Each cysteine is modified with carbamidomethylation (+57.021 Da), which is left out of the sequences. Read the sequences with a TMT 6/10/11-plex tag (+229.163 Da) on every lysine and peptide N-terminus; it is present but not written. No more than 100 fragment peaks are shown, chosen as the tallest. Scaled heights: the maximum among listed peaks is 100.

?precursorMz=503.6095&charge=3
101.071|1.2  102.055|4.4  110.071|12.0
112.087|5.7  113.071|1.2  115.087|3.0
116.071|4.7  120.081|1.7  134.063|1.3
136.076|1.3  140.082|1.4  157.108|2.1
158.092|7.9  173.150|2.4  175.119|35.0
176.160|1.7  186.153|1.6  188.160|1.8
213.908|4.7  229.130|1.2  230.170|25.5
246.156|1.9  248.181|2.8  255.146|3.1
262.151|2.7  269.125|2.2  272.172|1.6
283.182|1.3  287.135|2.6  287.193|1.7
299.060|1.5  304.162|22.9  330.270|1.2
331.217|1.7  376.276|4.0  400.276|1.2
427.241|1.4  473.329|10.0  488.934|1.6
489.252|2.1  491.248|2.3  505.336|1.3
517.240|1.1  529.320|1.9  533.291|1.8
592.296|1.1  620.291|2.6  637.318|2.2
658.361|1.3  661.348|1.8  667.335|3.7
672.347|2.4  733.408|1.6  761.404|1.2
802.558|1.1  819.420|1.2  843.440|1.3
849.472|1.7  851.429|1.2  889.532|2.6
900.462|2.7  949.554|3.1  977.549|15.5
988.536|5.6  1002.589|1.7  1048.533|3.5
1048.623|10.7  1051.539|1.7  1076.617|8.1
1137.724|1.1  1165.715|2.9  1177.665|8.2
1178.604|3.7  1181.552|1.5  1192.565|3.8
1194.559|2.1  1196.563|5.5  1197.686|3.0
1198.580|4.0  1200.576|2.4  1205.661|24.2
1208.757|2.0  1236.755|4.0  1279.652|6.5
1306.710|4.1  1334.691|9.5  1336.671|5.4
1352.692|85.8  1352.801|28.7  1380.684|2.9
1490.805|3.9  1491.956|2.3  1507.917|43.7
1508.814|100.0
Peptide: TCEKVEER - confident
Mods: only the fixed ones; Monoisotopic mass: 1507.8070 Da; Error: -0.2 ppm; Cleavages seen: 7 of 7; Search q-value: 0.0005; From protein: Cytoplasmic dynein 1 heavy chain 1 (DYNC1H1, Q14204); Species: Homo sapiens
Matched peaks:
  102.055 Imm-E
  112.087 Imm-R-NH3
  157.108 y(1)-H2O
  158.092 y(1)-NH3
  175.119 y(1)
  230.170 cleaved tag
  287.135 y(2)-NH3
  304.162 y(2)
  331.217 b(1)
  491.248 b(2)
  592.296 a(3)
  620.291 b(3)
  889.532 y(5)
  949.554 a(4)
  977.549 b(4)
  1048.623 a(5)
  1076.617 b(5)
  1177.665 a(6)
  1178.604 y(7)
  1205.661 b(6)
  1306.710 a(7)
  1334.691 b(7)
  1508.814 precursor

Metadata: Species: Homo sapiens. Conditions of this sample: material: esophageal biopsy; multiplexed: Barrett's esophagus, paired adjacent normal and non-Barrett's control biopsies. Proteins were digested with trypsin. Note that the instrument was Q Exactive HF-X. Fragment peaks have been charge-reduced to 1+ wherever their charge could be determined.